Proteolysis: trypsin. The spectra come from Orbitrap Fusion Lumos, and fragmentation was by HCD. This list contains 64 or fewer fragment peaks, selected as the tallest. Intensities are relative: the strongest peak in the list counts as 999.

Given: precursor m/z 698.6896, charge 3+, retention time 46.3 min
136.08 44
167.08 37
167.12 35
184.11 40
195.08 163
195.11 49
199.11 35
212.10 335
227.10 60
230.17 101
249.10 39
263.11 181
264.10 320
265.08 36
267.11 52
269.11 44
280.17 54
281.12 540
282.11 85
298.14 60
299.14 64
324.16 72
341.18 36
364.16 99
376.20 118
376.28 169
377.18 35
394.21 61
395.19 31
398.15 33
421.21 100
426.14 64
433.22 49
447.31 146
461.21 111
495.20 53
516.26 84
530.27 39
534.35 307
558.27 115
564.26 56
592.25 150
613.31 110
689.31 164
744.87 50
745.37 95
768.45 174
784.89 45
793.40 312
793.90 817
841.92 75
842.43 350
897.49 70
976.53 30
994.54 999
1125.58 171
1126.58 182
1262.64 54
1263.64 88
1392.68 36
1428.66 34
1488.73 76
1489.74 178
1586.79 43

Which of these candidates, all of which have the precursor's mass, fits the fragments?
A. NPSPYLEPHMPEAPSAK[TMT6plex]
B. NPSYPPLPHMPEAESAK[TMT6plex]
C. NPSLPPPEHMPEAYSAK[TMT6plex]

C, NPSLPPPEHMPEAYSAK[TMT6plex]. b and y ions matched to peaks: 5 for A, 5 for B and 14 for C.

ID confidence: almost certain
Matched peaks: 994.54 [y7]; 281.12 [b3-H2O]; 212.10 [b2]; 793.40 [y12++]; 534.35 [y3]; 1126.58 [y8 isotope]; 768.45 [y5]; 1125.58 [y8]; 376.28 [y1]; 689.31 [internal PPPEHM]; 195.08 [b2-NH3]; 592.25 [internal PPEHM]; 447.31 [y2]; 558.27 [internal PPPEH]; 461.21 [internal PPEH]; 230.17 [whole tag]; 421.21 [internal PPPE]; 364.16 [internal PEH]; 282.11 [b3-NH3]; 1488.73 [y11]; 841.92 [y13++]; 324.16 [internal PPE]; 897.49 [y6]; 299.14 [b3]; 394.21 [b4-H2O]; 227.10 [internal PE]; 298.14 [internal PEA]; 1262.64 [y9]; 495.20 [internal PEHM]; 267.11 [internal EH]; 744.87 [y11++]; 195.11 [internal PP]; 269.11 [internal HM]; 136.08 [Imm-Y]; 184.11 [a2]; 249.10 [internal EH-H2O]; 199.11 [internal PE-CO]; 167.12 [internal PP-CO]; 398.15 [internal EHM]; 395.19 [b4-NH3]; 976.53 [y7-H2O]